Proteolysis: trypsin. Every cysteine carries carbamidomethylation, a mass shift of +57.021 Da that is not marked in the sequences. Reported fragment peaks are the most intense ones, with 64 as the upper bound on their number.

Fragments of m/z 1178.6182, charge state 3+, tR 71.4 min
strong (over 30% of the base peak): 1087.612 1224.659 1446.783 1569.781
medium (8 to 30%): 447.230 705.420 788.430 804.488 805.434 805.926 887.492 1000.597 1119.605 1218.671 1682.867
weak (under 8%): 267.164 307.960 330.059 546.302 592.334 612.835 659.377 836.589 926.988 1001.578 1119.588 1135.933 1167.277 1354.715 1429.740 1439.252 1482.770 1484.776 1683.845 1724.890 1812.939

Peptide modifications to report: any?
Nope.

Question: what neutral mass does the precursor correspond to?
3532.833 Da, calculated as (m/z − 1.00728) × 3.

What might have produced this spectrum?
{"RIAHNIVSNNVLDYLELSEEHSLVEIVANSR": 0.99}

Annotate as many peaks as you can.
y4 = 447.230 | y5 = 546.302 | b5 = 592.334 | y11++ = 612.835 | y6 = 659.377 | b6 = 705.420 | y7 = 788.430 | b7 = 804.488 | b14++ = 805.434 | y8 = 887.492 | y9 = 1000.597 | y10 = 1087.612 | b10 = 1119.605 | b11 = 1218.671 | y11 = 1224.659 | b13-NH3 = 1429.740 | b13 = 1446.783 | y13 = 1482.770 | y14 = 1569.781 | y15 = 1682.867

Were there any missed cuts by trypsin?
1, after R1.